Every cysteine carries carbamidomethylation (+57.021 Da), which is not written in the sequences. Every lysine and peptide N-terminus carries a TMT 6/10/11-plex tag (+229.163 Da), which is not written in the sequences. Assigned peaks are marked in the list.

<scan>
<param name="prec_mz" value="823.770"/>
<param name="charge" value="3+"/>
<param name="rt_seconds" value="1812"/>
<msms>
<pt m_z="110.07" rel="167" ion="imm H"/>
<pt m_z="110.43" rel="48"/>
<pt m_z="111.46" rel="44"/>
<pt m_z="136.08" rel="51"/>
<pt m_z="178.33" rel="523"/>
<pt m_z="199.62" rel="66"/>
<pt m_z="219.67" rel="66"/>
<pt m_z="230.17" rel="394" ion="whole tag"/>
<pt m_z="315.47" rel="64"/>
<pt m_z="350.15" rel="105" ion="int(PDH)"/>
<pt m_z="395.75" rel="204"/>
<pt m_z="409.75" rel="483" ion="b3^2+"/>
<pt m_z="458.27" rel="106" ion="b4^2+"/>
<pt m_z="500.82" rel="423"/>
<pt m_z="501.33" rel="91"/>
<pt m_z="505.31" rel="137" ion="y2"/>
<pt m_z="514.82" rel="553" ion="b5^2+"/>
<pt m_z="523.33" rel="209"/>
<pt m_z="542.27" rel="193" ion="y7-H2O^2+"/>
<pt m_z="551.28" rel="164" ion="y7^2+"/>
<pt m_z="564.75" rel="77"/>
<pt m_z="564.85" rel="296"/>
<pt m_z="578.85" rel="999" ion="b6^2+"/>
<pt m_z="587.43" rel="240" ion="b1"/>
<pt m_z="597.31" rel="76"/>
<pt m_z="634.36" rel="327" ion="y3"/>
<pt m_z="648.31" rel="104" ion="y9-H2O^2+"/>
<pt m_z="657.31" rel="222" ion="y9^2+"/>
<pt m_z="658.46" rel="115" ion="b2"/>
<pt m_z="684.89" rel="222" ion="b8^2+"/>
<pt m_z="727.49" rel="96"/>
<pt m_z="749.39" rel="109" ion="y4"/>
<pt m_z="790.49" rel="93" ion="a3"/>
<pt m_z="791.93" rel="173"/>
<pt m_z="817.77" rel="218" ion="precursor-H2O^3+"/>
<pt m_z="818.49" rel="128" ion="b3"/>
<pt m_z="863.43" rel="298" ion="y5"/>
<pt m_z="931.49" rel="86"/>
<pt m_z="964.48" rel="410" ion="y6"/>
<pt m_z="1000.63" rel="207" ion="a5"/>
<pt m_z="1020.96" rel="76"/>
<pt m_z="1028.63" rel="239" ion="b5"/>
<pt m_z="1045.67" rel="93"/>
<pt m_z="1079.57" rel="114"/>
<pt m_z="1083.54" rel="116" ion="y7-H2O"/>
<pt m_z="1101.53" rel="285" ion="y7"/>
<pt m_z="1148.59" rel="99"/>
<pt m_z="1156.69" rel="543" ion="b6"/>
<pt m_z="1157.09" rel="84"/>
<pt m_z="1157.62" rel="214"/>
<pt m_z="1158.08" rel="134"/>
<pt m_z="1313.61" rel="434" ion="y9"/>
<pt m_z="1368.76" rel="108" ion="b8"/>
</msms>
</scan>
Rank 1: KACPLQPDHTNDEKE
Est. probability: 99%
PTMs: only the fixed ones
Calculated monoisotopic mass: 2468.2938 Da
Intensity explained: 69%
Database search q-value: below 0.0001
Observed mass: 2468.288 Da

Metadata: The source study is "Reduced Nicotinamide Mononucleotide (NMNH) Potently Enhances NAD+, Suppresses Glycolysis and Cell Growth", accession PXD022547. The specimen is from Homo sapiens. Proteins were subjected to digestion with trypsin. MS2 spectra: HCD, acquired on Orbitrap Fusion Lumos.